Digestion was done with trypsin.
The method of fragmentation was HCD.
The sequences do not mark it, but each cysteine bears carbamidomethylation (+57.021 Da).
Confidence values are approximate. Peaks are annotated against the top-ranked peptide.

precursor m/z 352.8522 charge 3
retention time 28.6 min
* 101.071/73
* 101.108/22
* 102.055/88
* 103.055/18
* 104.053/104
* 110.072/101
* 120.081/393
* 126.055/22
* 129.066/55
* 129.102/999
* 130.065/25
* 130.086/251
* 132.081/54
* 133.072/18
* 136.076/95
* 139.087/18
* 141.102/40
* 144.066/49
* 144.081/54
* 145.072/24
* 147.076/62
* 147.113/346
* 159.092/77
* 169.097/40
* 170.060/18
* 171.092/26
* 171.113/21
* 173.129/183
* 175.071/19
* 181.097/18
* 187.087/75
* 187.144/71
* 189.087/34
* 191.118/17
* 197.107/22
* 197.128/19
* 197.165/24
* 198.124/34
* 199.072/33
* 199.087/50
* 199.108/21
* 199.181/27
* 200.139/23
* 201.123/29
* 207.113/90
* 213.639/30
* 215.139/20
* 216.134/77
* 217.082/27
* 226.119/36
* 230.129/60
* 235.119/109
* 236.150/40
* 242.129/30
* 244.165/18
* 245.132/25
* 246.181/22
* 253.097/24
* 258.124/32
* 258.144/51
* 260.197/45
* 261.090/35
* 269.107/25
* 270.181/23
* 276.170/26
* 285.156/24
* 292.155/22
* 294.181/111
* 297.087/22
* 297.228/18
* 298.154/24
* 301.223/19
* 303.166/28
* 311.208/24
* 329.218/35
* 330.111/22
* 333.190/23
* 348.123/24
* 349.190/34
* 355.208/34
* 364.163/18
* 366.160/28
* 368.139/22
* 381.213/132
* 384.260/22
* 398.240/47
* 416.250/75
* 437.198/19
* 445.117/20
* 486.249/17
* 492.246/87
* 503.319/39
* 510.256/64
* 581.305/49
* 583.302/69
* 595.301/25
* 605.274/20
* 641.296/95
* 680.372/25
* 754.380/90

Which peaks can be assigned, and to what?
147.113 is y1 +K, 294.181 is y2 +F, 381.213 is y3 +S, 510.256 is y4 +E, 641.296 is y5 +M, 754.380 is y6 +I, 175.071 is b2 +SS, 303.166 is b3 +K, 416.250 is b4 +I, 129.102 is y1-H2O, 130.086 is y1-NH3, 276.170 is y2-H2O, 492.246 is y4-H2O, 285.156 is b3-H2O, 398.240 is b4-H2O, 147.076 is a2, 311.208 is internal-SKI-H2O, 329.218 is internal-SKI, 330.111 is internal-MES-H2O, 348.123 is internal-MES, 101.108 is imm. K, 102.055 is imm. E, 104.053 is imm. M, 120.081 is imm. F

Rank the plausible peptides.
SSKIMESFK (very high)